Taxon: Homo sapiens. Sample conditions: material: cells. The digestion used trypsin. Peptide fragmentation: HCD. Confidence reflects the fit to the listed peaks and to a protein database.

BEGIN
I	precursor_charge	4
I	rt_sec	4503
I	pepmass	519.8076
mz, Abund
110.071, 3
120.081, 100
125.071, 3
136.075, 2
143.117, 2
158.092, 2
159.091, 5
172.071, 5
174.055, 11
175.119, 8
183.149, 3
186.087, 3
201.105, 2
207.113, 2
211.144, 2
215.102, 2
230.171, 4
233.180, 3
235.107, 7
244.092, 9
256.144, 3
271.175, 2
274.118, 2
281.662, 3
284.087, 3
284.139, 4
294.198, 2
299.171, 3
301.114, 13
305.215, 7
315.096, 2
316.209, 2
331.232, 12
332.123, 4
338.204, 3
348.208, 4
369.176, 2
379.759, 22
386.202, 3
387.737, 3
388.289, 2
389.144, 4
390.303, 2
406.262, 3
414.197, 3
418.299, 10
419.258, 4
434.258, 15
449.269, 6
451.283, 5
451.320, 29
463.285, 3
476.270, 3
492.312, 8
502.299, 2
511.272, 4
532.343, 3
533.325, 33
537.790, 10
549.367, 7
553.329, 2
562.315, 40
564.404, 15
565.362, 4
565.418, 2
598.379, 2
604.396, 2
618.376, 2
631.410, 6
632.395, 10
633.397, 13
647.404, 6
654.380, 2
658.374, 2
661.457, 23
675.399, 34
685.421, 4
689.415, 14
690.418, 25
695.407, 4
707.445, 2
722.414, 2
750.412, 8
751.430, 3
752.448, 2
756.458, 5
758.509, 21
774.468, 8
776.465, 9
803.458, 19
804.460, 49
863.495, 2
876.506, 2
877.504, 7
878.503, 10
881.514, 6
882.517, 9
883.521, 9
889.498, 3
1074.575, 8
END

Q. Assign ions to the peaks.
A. 451.320: y1 +K[TMTpro] | 564.404: y2 +L | 661.457: y3 +P | 331.232: y3^2 | 758.509: y4 +P | 379.759: y4^2 | 434.258: b1 +[TMTpro]-E | 562.315: b2 +Q | 675.399: b3 +L | 774.468: b4 +V | 889.498: b5 +D | 1074.575: b7 +QG | 658.374: b3-NH3 | 756.458: b4-H2O | 406.262: a1 | 647.404: a3 | 299.171: internal-QGI | 301.114: internal-DQG | 414.197: internal-DQGI | 305.215: cleaved tag

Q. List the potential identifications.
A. [TMTpro]-EQLVDQGIMPPLK[TMTpro]
Certainty: very strong

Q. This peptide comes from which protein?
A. Myocardin-related transcription factor B (MRTFB, Q9ULH7), residues 53 to 65.